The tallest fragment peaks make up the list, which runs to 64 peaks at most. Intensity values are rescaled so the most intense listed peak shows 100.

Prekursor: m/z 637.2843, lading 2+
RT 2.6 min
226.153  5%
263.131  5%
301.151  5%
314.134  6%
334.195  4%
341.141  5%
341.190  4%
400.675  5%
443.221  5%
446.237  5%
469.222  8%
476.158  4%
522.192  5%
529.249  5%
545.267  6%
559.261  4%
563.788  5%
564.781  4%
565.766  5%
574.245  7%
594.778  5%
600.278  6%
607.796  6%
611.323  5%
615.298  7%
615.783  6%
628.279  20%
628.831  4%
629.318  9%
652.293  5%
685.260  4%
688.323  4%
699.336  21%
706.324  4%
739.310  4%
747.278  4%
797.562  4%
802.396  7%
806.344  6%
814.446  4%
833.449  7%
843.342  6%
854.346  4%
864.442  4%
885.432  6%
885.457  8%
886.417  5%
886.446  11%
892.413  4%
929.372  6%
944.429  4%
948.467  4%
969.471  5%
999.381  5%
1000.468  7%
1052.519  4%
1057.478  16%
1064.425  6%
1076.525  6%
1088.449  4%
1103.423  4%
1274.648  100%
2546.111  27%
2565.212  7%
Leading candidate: SEGDSVGDSVHGK (0.99)
Chemical formula: C50H80N16O23; Mass error: -3.3 ppm; Protein: Protein RER1 (Rer1, Q9CQU3)
Peaks accounted for: y3 = 341.190, y9 2+ = 443.221, b5 = 476.158, y11 2+ = 529.249, precursor-H2O 2+ = 628.279, y7 = 699.336, b8 = 747.278, y9 = 885.432, y10 = 1000.468, y11 = 1057.478

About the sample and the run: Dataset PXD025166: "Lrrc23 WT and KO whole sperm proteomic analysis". Source organism: Mus musculus. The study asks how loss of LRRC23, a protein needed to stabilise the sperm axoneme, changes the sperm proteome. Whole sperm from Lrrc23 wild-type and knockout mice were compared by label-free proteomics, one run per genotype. Conditions of this sample: material: sperm; genotype: wild type; extract: urea lysate, trypsin digest. The protease used was trypsin. Mass spectrometer: timsTOF Pro.